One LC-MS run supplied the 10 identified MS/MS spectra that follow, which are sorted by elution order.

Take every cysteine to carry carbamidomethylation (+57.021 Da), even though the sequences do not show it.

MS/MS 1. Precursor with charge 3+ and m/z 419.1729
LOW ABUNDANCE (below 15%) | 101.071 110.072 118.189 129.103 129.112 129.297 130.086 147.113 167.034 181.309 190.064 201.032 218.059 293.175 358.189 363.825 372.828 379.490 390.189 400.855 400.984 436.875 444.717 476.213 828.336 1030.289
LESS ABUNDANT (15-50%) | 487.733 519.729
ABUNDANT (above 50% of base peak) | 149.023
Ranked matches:
1. GCSGDEREM(ox)AK	90%
Molecular formula: C46H78N16O21S2
Assigned peaks: 129.10 y1-H2O, 129.11 imm. R, 130.09 y1-NH3, 147.11 y1, 190.06 a2, 218.06 b2, 358.19 y6-CH4SO^2+, 390.19 y6^2+, 476.21 y8^2+, 487.73 y9-CH4SO^2+, 519.73 y9^2+

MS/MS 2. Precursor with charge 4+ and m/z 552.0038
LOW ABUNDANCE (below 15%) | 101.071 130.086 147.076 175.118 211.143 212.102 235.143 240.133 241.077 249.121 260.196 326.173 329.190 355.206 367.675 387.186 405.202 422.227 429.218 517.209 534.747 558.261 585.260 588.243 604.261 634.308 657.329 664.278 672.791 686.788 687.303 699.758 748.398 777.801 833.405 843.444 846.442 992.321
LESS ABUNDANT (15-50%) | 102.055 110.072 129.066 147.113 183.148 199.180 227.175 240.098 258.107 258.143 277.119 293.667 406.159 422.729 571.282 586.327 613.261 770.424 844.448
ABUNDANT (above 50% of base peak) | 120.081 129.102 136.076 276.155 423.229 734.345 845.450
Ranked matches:
1. KGDCDKTYGAEFVYSEHAK	90%
Molecular formula: C96H141N25O33S
Assigned peaks: 102.06 imm. E, 110.07 imm. H, 120.08 imm. F, 129.10 y1-H2O, 130.09 y1-NH3, 136.08 imm. Y, 147.11 y1, 240.10 internal GAE-H2O, 258.11 internal GAE, 355.21 y3, 367.68 y6^2+, 571.28 y5, 604.26 b11-H2O^2+, 613.26 b11^2+, 686.79 b12^2+, 734.35 y6, 833.41 y7

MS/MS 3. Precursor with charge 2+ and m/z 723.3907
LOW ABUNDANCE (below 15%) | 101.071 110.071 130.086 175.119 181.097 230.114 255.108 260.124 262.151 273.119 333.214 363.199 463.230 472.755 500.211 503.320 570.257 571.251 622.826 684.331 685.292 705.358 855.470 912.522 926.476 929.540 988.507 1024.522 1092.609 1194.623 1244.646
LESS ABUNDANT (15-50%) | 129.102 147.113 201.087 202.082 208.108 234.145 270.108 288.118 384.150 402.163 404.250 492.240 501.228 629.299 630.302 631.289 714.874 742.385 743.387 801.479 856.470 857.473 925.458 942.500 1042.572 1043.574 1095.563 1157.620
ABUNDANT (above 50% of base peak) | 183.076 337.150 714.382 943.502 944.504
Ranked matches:
1. QPQYQGLQVAVSK	99%
Molecular formula: C64H104N18O20
Assigned peaks: 101.07 a1, 129.10 y1-H2O, 130.09 y1-NH3, 147.11 y1, 208.11 b2-H2O, 234.15 y2, 333.21 y3, 337.15 b3-NH3, 404.25 y4, 500.21 b4-NH3, 503.32 y5, 685.29 b6-NH3, 714.38 precursor-H2O^2+, 714.87 precursor-NH3^2+, 801.48 y8, 912.52 y9-NH3, 925.46 b8-H2O, 929.54 y9, 1024.52 b9-H2O, 1092.61 y10, 1095.56 b10-H2O, 1194.62 b11-H2O

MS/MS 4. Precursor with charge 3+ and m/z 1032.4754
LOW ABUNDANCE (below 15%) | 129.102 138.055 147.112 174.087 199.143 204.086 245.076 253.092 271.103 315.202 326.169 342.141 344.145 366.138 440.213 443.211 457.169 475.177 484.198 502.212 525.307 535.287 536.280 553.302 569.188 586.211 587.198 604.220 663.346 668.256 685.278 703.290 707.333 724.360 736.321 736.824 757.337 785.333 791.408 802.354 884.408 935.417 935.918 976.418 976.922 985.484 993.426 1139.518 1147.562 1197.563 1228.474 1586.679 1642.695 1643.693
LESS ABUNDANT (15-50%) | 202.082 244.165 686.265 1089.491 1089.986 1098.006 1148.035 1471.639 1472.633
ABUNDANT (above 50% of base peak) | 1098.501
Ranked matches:
1. NSSADEVVVPLDNLGNPNCDGHQQGYAPK	99%
Molecular formula: C129H199N39O48S
Assigned peaks: 129.10 y1-H2O, 147.11 y1, 174.09 a2, 199.14 internal VV, 202.08 b2, 244.17 y2, 245.08 internal DE, 271.10 b3-H2O, 315.20 y3, 326.17 internal PLD, 342.14 b4-H2O, 344.15 internal DEV, 440.21 internal PLDN, 443.21 internal DEVV, 457.17 b5-H2O, 475.18 b5, 535.29 y5, 586.21 b6-H2O, 587.20 b6-NH3, 604.22 b6, 663.35 y6, 685.28 b7-H2O, 686.27 b7-NH3, 703.29 b7, 736.32 y13^2+, 736.82 y13^2+ iso1, 785.33 b8-NH3, 791.41 y7, 802.35 b8, 884.41 b9-NH3, 935.42 y17^2+, 935.92 y17^2+ iso1, 985.48 y9, 1089.49 y20-NH3^2+, 1089.99 y20-NH3^2+ iso1, 1098.01 y20^2+, 1471.64 y13, 1472.63 y13 iso1, 1642.70 y15, 1643.69 y15 iso1

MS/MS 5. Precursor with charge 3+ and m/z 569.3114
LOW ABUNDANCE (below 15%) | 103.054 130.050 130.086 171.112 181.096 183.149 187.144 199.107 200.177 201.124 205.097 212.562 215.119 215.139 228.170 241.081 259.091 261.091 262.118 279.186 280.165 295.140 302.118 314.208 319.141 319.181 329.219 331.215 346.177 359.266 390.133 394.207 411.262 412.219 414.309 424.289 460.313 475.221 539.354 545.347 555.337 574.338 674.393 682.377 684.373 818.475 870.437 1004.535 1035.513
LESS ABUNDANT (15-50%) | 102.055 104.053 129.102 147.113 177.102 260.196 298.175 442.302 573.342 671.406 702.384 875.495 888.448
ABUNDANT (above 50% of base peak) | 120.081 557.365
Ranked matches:
1. KVTLMEEGFNPTVIK	99%
Molecular formula: C77H128N18O23S
Assigned peaks: 102.06 imm. E, 104.05 imm. M, 120.08 imm. F, 129.10 y1-H2O, 130.09 y1-NH3, 147.11 y1, 171.11 internal PT-CO, 177.10 internal GF-CO, 181.10 internal PT-H2O, 187.14 internal TL-CO, 199.11 internal PT, 200.18 a2, 201.12 internal VT, 205.10 internal GF, 215.14 internal TL, 228.17 b2, 241.08 internal EE-H2O, 259.09 internal EE, 260.20 y2, 261.09 internal ME, 262.12 internal FN, 279.19 y5^2+, 280.17 internal PTV-H2O, 298.18 internal PTV, 314.21 internal VTL, 319.14 internal GFN, 329.22 b3, 346.18 internal TLM, 359.27 y3, 390.13 internal MEE, 411.26 internal PTVI, 412.22 internal NPTV, 414.31 a4, 424.29 b4-H2O, 442.30 b4, 460.31 y4, 475.22 internal TLME, 539.35 y5-H2O, 545.35 a5, 555.34 b5-H2O, 557.37 y5, 573.34 b5, 671.41 y6, 674.39 a6, 684.37 b6-H2O, 702.38 b6, 818.48 y7, 870.44 b8-H2O, 875.50 y8, 888.45 b8, 1004.54 y9, 1035.51 b9

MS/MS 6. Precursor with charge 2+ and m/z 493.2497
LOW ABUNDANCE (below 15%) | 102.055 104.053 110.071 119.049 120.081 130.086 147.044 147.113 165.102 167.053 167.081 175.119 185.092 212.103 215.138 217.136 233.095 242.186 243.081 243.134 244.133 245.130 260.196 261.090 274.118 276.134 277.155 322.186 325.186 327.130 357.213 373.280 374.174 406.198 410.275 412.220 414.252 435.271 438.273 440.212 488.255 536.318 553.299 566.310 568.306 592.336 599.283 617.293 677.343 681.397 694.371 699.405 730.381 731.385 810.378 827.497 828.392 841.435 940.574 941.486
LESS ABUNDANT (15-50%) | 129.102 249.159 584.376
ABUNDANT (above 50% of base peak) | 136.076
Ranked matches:
1. GSFQMIFR	90%
Molecular formula: C45H68N12O11S
Assigned peaks: 104.05 imm. M, 120.08 imm. F, 175.12 y1, 274.12 b3-H2O, 322.19 y2, 435.27 y3, 566.31 y4, 677.34 y5-NH3, 694.37 y5, 841.44 y6
Further peaks fit a co-eluting peptide: YLEMLKDPNIIK (3+), giving 147.11 y1, 260.20 y2, 277.16 b2, 373.28 y3, 406.20 b3, 584.38 y5, 699.41 y6, 827.50 y7

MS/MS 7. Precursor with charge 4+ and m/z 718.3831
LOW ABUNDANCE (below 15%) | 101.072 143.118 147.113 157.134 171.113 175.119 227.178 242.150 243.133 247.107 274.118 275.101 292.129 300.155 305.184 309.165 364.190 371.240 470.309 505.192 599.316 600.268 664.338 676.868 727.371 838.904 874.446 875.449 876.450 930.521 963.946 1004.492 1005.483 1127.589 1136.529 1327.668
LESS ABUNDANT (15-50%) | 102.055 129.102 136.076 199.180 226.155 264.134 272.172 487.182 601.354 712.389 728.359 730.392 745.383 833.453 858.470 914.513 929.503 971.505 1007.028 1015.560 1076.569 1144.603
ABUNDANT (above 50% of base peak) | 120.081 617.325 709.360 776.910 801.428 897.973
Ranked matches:
1. PKPINVRVTTMDAELEFAIQPNTTGK	90%
Molecular formula: C126H208N34O40S
Assigned peaks: 101.07 imm. Q, 102.06 imm. E, 120.08 imm. F, 129.10 y1-H2O, 147.11 y1, 226.16 b2, 242.15 internal IQ, 243.13 internal EL, 305.18 y3, 309.17 y6^2+, 364.19 y7-H2O^2+, 599.32 y6-H2O, 617.33 y6, 676.87 b12^2+, 712.39 b13^2+, 727.37 y7-H2O, 728.36 y7-NH3, 745.38 y7, 776.91 b14^2+, 833.45 b15^2+, 858.47 y8, 897.97 b16^2+, 929.50 y9, 971.51 b17^2+, 1007.03 b18^2+, 1076.57 y10, 1127.59 b20^2+
Further peaks fit a co-eluting peptide: QYETLAEMVVPR (2+), giving 175.12 y1, 272.17 y2, 292.13 b2, 371.24 y3, 470.31 y4, 730.39 y6, 801.43 y7, 914.51 y8, 1015.56 y9, 1144.60 y10

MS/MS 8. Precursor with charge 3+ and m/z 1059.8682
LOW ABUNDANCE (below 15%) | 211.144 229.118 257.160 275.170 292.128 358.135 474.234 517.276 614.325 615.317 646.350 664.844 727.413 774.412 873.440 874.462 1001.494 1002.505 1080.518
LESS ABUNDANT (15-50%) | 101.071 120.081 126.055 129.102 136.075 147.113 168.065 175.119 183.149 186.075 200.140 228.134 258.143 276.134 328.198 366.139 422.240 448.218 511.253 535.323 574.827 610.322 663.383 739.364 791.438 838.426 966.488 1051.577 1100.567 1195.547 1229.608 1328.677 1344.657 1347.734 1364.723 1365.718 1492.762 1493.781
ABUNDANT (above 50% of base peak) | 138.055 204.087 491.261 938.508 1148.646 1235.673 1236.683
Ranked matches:
1. AKQYPPSTQVEVQNDGAESPIFQQLFQK	99%
Molecular formula: C142H217N37O46
Assigned peaks: 101.07 imm. Q, 120.08 imm. F, 129.10 y1-H2O, 136.08 imm. Y, 147.11 y1, 183.15 internal PI-CO, 200.14 b2, 211.14 internal PI, 228.13 internal QV, 229.12 internal VE, 257.16 y2-H2O, 258.14 y2-NH3, 275.17 y2, 276.13 internal FQ, 292.13 internal QY, 328.20 b3, 358.14 internal QND, 422.24 y3, 474.23 b4-NH3, 491.26 b4, 511.25 internal PPSTQ, 517.28 internal KQYP, 535.32 y4, 574.83 y9^2+, 610.32 internal PPSTQV, 614.33 internal PIFQQ, 615.32 b11^2+, 646.35 y5-NH3, 663.38 y5, 664.84 b12^2+, 727.41 internal PIFQQL, 774.41 y6-NH3, 791.44 y6, 873.44 b8, 938.51 y7, 966.49 y17-NH3^2+, 1001.49 b9, 1002.51 b9 iso1, 1051.58 y8, 1080.52 y19-NH3^2+, 1100.57 b10, 1148.65 y9, 1229.61 b11, 1235.67 y10, 1236.68 y10 iso1, 1328.68 b12, 1364.72 y11, 1365.72 y11 iso1, 1492.76 y13

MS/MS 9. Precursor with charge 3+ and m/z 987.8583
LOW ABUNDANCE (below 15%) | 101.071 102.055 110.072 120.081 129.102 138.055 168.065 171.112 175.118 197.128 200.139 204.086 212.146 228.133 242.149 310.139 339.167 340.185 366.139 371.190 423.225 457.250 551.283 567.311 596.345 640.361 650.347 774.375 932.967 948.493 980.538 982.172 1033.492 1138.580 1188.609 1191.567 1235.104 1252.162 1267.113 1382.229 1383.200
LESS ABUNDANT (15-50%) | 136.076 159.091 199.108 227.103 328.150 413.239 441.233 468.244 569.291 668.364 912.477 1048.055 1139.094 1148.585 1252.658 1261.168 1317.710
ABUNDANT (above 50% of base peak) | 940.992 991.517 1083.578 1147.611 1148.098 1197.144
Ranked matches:
1. TPEIQVQALTGPNQGITEILMNRPNAR	90%
Molecular formula: C126H213N39O41S
Assigned peaks: 101.07 imm. Q, 102.06 imm. E, 171.11 a2, 175.12 y1, 199.11 b2, 200.14 internal QV-CO, 227.10 internal PE, 228.13 internal QV, 242.15 internal IQ, 310.14 b3-H2O, 328.15 b3, 340.19 internal PEI, 371.19 internal EIQ, 413.24 a4, 423.23 b4-H2O, 441.23 b4, 457.25 y4, 468.24 internal PEIQ, 551.28 b5-H2O, 567.31 internal PEIQV, 569.29 b5, 650.35 b6-H2O, 668.36 b6, 912.48 y16^2+, 940.99 y17^2+, 980.54 b9, 982.17 precursor-NH3^3+, 991.52 y18^2+, 1048.06 y19^2+, 1083.58 y20^2+, 1138.58 y21-H2O^2+, 1139.09 y21-NH3^2+, 1147.61 y21^2+, 1188.61 y22-NH3^2+, 1197.14 y22^2+, 1252.16 y23-H2O^2+, 1252.66 y23-NH3^2+, 1261.17 y23^2+, 1317.71 y24^2+, 1382.23 y25^2+

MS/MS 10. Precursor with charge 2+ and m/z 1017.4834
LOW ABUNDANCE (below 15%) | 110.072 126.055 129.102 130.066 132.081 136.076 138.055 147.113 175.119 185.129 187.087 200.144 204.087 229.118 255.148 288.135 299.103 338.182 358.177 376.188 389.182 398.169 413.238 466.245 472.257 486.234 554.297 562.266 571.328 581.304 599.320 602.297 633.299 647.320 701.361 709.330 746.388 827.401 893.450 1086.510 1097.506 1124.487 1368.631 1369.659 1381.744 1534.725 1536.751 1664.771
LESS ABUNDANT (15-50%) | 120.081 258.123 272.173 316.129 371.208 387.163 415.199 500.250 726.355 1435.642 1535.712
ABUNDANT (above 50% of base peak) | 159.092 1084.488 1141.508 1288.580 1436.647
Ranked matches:
1. LAWEVFFGPCTPYQYR	99%
Molecular formula: C98H132N22O24S
Assigned peaks: 120.08 imm. F, 136.08 imm. Y, 159.09 imm. W, 175.12 y1, 185.13 b2, 229.12 internal EV, 258.12 internal AW, 288.14 internal WE-CO, 316.13 internal WE, 338.18 y2, 358.18 internal EVF-H2O, 371.21 b3, 376.19 internal EVF, 389.18 internal PYQ, 415.20 internal WEV, 466.25 y3, 472.26 a4, 486.23 internal AWEV, 500.25 b4, 562.27 internal WEVF, 571.33 a5, 581.30 b5-H2O, 599.32 b5, 709.33 y5-NH3, 726.36 y5, 746.39 b6, 827.40 y6, 893.45 b7, 1084.49 y8, 1124.49 y9-NH3, 1141.51 y9, 1288.58 y10, 1435.64 y11, 1436.65 y11 iso1, 1534.73 y12

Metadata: The sample derives from Mus musculus. Sample details: genotype: wild type; material: kidney; extract: integral membrane fraction (carbonate-extracted); time: adult. Proteolysis: trypsin.